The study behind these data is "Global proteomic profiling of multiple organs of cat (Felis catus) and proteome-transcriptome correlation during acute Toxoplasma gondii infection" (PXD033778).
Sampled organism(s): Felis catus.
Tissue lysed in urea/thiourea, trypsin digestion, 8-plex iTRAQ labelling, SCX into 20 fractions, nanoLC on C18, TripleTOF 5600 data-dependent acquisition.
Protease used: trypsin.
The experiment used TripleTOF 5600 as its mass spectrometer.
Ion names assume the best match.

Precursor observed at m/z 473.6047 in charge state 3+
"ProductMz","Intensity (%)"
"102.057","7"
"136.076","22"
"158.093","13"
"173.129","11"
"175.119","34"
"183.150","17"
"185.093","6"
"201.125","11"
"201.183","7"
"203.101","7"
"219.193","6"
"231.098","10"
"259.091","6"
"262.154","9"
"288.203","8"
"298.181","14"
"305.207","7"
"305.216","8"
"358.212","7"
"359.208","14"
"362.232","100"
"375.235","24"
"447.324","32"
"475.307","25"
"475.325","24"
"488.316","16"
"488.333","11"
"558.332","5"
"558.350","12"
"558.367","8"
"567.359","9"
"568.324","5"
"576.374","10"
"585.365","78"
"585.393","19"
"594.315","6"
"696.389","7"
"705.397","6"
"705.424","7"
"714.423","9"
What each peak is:
- 158.093: y1-NH3
- 173.129: int(LS-CO)
- 175.119: y1
- 201.125: int(LS)
- 203.101: int(TE-CO)
- 231.098: int(TE)
- 259.091: int(EE)
- 288.203: y2
- 358.212: y3-NH3
- 362.232: b1
- 375.235: y3
- 447.324: a2
- 475.325: b2
- 488.316: y4
- 558.350: b3-H2O
- 567.359: y5-H2O
- 576.374: b3
- 585.365: y5
- 705.397: b4
- 714.423: y6
Candidate peptides:
1) (+304.21)-GITEEPLSLR: high, 99%
Calculated monoisotopic mass: 1417.8083 Da | Mass error: -11.3 ppm | Share of listed intensity explained: 67% | Bonds covered: 9 of 9 | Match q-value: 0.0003 | Protein's organism: Felis catus | Precursor neutral mass: 1417.792 Da | Stretches of unproven order: none